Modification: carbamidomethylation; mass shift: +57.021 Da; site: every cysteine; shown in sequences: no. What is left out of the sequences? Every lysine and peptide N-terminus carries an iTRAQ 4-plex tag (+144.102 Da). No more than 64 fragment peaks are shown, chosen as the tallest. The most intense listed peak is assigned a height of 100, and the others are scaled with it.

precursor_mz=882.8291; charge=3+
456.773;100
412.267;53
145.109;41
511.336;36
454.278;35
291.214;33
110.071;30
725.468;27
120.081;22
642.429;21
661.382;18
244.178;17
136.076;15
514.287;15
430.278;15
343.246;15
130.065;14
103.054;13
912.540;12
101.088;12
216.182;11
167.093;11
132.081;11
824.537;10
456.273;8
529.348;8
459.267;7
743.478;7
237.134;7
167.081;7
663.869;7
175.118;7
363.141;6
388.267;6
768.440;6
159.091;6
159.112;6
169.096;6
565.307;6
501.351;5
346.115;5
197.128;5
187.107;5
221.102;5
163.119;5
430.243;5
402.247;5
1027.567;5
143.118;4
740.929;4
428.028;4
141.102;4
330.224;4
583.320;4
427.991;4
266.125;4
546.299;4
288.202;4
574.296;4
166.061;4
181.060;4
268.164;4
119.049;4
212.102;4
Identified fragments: 110.071 is immonium H, 136.076 is immonium Y, 145.109 is cleaved tag, 159.091 is immonium W, 159.112 is VS-CO internal, 169.096 is VS-H2O internal, 187.107 is VS internal, 216.182 is a1, 237.134 is VH internal, 244.178 is b1, 266.125 is HQ internal, 291.214 is y1, 330.224 is GK internal, 343.246 is b2, 402.247 is KE internal, 412.267 is b3-H2O, 430.278 is b3, 454.278 is y2, 456.773 is y5++, 459.267 is GKE internal, 501.351 is a4, 511.336 is b4-H2O, 529.348 is b4, 565.307 is y3-H2O, 583.320 is y3, 642.429 is b5, 661.382 is b11++, 725.468 is b6-H2O, 743.478 is b6, 824.537 is b7-H2O, 912.540 is y5
Assignment: VVSVLTVVHQDWLNGKEYK
Estimated confidence: 90%
PTMs: only the fixed ones
Matched intensity: 72%
Bond coverage: 11 of 18
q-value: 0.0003
Neutral mass: 2645.465 Da

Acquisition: Sample species: Homo sapiens. Protease for the digest: trypsin. Recorded with HCD fragmentation (instrument: LTQ Orbitrap).